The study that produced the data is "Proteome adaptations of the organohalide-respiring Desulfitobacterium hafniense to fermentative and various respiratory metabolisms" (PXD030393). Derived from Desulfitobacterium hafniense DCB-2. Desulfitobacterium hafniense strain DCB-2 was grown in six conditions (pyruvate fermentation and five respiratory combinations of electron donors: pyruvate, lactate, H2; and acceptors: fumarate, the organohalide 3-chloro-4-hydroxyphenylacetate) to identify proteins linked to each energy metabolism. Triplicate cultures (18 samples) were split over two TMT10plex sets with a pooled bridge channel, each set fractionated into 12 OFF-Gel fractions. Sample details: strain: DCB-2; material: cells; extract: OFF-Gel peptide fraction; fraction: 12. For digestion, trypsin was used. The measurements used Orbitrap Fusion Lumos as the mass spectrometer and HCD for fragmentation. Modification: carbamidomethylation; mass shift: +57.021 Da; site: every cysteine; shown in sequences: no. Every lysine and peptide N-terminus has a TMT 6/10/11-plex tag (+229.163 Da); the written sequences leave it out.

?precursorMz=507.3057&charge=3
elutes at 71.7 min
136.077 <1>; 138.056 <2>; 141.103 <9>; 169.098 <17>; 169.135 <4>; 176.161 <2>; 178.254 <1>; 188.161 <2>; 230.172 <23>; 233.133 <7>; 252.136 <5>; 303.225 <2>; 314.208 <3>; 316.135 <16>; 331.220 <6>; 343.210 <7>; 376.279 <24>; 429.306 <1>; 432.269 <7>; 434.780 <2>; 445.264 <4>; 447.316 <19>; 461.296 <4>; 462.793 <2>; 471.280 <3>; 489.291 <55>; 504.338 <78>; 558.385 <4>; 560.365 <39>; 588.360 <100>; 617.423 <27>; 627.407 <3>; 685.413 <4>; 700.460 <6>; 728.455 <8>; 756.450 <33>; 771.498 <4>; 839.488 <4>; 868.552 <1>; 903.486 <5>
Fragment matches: 141.103 = internal PA-CO; 169.098 = internal PA; 230.172 = tag ion; 303.225 = a(1); 316.135 = internal PAM(+15.99); 331.220 = b(1); 376.279 = y(1); 429.306 = y(2)-H2O; 432.269 = b(2); 447.316 = y(2); 461.296 = a(3); 471.280 = b(3)-H2O; 489.291 = b(3); 504.338 = y(3); 560.365 = a(4); 588.360 = b(4); 617.423 = y(4); 685.413 = b(5); 700.460 = y(5)-CH4SO; 728.455 = a(6); 756.450 = b(6); 771.498 = y(6)-CH4SO; 839.488 = b(7)-CH4SO; 868.552 = y(7)-CH4SO; 903.486 = b(7)
Matches:
  TTGVPAM(+15.99)IGAK: very strong
Formula: C61[13C]8H120N14[15N]2O19S; Explained intensity: 91%; Cleavages seen: 10 of 10; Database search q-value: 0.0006; Protein match: Saccharopine dehydrogenase (Dhaf_1555, B8FP80); Observed mass: 1518.895 Da; Specificity: one end was not made by the enzyme